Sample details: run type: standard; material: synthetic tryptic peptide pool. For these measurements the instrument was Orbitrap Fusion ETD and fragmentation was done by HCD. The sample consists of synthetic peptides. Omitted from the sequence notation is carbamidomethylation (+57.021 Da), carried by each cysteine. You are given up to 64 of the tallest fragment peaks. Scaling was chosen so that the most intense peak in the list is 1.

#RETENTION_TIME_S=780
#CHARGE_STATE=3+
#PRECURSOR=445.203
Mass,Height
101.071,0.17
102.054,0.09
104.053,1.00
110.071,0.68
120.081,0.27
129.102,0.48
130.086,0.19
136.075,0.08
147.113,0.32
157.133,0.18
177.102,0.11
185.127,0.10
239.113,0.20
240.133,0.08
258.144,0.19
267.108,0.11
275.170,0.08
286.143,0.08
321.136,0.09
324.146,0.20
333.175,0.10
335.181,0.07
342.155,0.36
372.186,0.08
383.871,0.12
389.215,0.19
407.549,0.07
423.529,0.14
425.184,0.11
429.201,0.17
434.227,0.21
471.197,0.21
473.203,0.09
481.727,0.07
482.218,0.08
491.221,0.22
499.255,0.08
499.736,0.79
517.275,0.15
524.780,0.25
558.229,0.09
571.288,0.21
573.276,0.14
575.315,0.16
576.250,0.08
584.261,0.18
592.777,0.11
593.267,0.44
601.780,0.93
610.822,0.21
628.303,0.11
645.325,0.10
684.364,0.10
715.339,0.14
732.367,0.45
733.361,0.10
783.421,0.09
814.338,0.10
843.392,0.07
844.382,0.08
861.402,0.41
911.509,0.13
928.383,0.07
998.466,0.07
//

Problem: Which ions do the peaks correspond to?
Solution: imm. Q (101.071), imm. E (102.054), imm. M (104.053), imm. H (110.071), imm. F (120.081), y1-H2O (129.102), y1-NH3 (130.086), y1 (147.113), internal HE-CO (239.113), y2-NH3 (258.144), internal HE (267.108), y2 (275.170), internal GFH (342.155), y3-NH3 (372.186), y3 (389.215), internal GFHE (471.197), b4 (473.203), y8-NH3 2+ (491.221), y8 2+ (499.736), y4 (517.275), y9 2+ (573.276), y10-H2O 2+ (592.777), y10-NH3 2+ (593.267), y10 2+ (601.780), y5-NH3 (628.303), y5 (645.325), y6-NH3 (715.339), y6 (732.367), y6 isotope (733.361), y7-H2O (843.392), y7-NH3 (844.382), y7 (861.402), b8-NH3 (928.383), y8 (998.466)

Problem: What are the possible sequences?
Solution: {"MGFHESQQNQK": "firm, 99%"}

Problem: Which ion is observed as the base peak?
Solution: For m/z 104.053, the assignment is imm. M: the immonium ion of methionine.